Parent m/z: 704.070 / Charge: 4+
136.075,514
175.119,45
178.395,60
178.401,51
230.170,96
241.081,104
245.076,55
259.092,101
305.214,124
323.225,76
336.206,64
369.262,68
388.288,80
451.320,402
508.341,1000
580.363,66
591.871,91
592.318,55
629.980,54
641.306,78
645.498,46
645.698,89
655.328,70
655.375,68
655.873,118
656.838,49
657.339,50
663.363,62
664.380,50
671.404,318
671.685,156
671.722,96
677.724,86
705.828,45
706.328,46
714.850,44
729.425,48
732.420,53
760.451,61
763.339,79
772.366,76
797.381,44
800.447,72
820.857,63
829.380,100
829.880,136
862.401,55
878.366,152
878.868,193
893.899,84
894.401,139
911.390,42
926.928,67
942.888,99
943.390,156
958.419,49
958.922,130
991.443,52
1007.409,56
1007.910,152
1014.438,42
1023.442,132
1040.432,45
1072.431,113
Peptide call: [TMTpro]-K[TMTpro]M[Oxidation]S[Phospho]DDEDDDEEEYGK[TMTpro] (99%)
Mods: a TMTpro tag on the N-terminus, a TMTpro tag on K1, oxidation on M2, phosphorylation on S3 and a TMTpro tag on K15; Elemental formula: C95[13C]21H181N20[15N]6O49PS; Theoretical neutral mass: 2812.2456 Da; Explained intensity: 63%; Cleavages seen: 11 of 14; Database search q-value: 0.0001; Protein match: Transcription elongation factor SPT6 (SUPT6H, Q7KZ85); Location: 123-137; Taxon: Homo sapiens
Matched peaks: 451.320 [y1]; 508.341 [y2]; 671.404 [y3]; 336.206 [y3^2]; 800.447 [y4]; 369.262 [b1^2]; 641.306 [b5^2]; 705.828 [b6^2]; 763.339 [b7^2]; 820.857 [b8^2]; 878.366 [b9^2]; 942.888 [b10^2]; 1007.409 [b11^2]; 592.318 [b5-98^2]; 656.838 [b6-98^2]; 829.380 [b9-98^2]; 893.899 [b10-98^2]; 958.419 [b11-98^2]; 241.081 [internal EE-18]; 245.076 [internal DE]; 259.092 [internal EE]; 136.075 [Imm-Y]; 305.214 [tag ion]; 657.339 [b6-98^2+i]; 706.328 [b6^2+i]; 829.880 [b9-98^2+i]; 878.868 [b9^2+i]; 894.401 [b10-98^2+i]; 943.390 [b10^2+i]

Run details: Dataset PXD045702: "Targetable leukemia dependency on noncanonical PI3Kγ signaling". Source species: Homo sapiens. Sample conditions: extract: phosphopeptide enrichment (Fe-NTA). Enzyme used for proteolysis: trypsin. The spectra come from Orbitrap Fusion Lumos, and fragmentation was by HCD.